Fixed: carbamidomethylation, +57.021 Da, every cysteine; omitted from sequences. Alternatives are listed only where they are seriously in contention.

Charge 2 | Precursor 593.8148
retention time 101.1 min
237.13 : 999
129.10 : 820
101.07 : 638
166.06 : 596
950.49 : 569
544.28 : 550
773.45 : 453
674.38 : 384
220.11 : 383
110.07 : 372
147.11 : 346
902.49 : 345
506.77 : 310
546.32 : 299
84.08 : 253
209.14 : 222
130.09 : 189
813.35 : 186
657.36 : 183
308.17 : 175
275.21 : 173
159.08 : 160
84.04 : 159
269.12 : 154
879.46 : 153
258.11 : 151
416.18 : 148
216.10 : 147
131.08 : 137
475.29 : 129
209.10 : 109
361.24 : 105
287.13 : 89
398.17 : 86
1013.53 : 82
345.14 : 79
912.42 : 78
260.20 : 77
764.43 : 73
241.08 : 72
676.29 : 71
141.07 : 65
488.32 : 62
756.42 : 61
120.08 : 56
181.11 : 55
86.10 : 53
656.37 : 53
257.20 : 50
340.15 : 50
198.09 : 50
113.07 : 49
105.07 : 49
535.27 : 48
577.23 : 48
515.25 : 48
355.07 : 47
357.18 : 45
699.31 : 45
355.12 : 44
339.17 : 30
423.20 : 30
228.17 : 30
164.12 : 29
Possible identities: {"VHADFENVKK": "99%"}
Modifications: none
Molecular formula: C53H83N15O16
Calculated monoisotopic mass: 1185.6142 Da
Precursor mass error: +0.7 ppm
Intensity explained: 48%
Bonds covered: 8 of 9
Protein's organism: Helicobacter pylori
Residues the ladder does not order: F5-E6
Fragment ions: 84.04 immonium E-H2O | 84.08 immonium K-NH3 | 110.07 immonium H | 120.08 immonium F | 129.10 y1-H2O | 130.09 y1-NH3 | 147.11 y1 | 209.14 a2 | 237.13 b2 | 257.20 y2-H2O | 275.21 y2 | 308.17 b3 | 423.20 b4 | 488.32 y4 | 535.27 y9-H2O^2 | 544.28 y9^2 | 699.31 b6 | 764.43 y6 | 813.35 b7 | 879.46 y7 | 912.42 b8 | 950.49 y8

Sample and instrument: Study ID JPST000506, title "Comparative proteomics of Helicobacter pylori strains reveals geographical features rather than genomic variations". Sample details: organism: Helicobacter pylori. The protease used was trypsin.